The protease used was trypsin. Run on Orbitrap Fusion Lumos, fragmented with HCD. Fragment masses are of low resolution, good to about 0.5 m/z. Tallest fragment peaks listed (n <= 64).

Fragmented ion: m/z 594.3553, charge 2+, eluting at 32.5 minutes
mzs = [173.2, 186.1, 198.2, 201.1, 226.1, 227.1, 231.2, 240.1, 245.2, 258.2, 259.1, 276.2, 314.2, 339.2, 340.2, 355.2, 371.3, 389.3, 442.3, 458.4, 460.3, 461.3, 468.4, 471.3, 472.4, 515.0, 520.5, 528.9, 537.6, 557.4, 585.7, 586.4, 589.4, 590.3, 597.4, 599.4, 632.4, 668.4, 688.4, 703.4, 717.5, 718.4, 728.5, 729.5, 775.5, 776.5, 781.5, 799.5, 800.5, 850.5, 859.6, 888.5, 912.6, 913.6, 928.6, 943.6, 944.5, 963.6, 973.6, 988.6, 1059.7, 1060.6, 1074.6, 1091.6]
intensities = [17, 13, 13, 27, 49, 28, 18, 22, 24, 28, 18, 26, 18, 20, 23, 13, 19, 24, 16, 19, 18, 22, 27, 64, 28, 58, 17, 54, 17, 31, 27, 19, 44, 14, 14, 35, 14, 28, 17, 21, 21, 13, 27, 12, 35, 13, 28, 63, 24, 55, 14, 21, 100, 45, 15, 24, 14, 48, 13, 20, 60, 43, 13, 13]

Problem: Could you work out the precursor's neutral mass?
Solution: Applying (m/z − 1.00728) × 2 yields 1186.696 Da.

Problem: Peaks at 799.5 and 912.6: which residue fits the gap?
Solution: Here the gap is 113.1, a match for leucine or isoleucine (L/I) with its residue mass of 113.1.

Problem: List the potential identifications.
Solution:
- KFLAEKPELL (99%)

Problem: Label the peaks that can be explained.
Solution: 245.2 is y2, 258.2 is b2-H2O, 276.2 is b2, 371.3 is b3-H2O, 389.3 is b3, 442.3 is b4-H2O, 460.3 is b4, 471.3 is y4, 528.9 is b9++, 589.4 is b5, 590.3 is b5 13C, 599.4 is y5, 717.5 is b6, 718.4 is b6 13C, 728.5 is y6, 729.5 is y6 13C, 781.5 is y7-H2O, 799.5 is y7, 800.5 is y7 13C, 912.6 is y8, 913.6 is y8 13C, 943.6 is b8, 944.5 is b8 13C, 1059.7 is y9, 1060.6 is y9 13C

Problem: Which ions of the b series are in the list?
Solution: b2, b3, b4, b5, b6, b8 and b9.

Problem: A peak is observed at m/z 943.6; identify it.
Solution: That peak, m/z 943.6, is b8: the first 8 residues (KFLAEKPE), charge 1+.

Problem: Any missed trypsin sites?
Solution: Missed after K1; count 1.

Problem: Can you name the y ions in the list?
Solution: y2, y4, y5, y6, y7, y8 and y9.